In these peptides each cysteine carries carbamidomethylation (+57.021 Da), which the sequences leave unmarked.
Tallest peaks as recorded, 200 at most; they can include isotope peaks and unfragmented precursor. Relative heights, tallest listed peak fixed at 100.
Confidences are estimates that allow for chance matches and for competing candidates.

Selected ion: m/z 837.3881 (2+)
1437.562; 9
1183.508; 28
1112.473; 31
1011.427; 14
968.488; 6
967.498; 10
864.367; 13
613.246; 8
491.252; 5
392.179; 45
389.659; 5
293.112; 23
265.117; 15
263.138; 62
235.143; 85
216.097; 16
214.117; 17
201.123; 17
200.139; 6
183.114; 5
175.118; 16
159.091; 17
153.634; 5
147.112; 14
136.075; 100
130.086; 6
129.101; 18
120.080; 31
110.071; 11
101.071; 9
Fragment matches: 175.118 = y1 +R, 864.367 = y6, 1011.427 = y7 +F, 1112.473 = y8 +T, 1183.508 = y9 +A, 263.138 = b2 +VY, 392.179 = b3 +E, 491.252 = b4 +V, 235.143 = a2, 265.117 = YT internal, 293.112 = YE internal, 120.080 = imm(F), 136.075 = imm(Y)
Matches:
1. VYEVATFYTMYMR: very strong, 99%
Modifications: none
Elemental formula: C78H112N16O21S2
Error: -0.8 ppm
Matched intensity: 72%
Bond coverage: 7 of 12
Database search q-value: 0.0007
Measured neutral mass: 1672.762 Da
Order not fixed by the main ion series: V1-Y2, Y8-M12

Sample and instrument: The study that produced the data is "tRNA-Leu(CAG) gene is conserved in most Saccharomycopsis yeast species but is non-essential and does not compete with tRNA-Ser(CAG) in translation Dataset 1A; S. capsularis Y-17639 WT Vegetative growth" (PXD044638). Source species: Saccharomycopsis capsularis. The study tests whether the conserved tRNA-Leu(CAG) gene in Saccharomycopsis yeasts leads to leucine translation of CUG codons, which are normally read as serine. This dataset holds proteomics of wild-type S. capsularis grown vegetatively on YPD agar, measured as whole cell lysates or pseudo-fractions. Cells scraped from plates, lysed and digested with LysC/trypsin using Preomics iST kit, with or without iST column fractionation; C18 nanoLC (60 or 180 min gradient) on Q Exactive, data-dependent top-12 HCD. Experimental condition: strain: NRRL Y-17639; genotype: wild type; material: cells; medium: YPD agar; time: vegetative growth, 3 days. The digestion used trypsin. Mass spectrometer: Q Exactive. Multiply charged fragments may be listed at their singly charged m/z, since the data were charge-deconvoluted.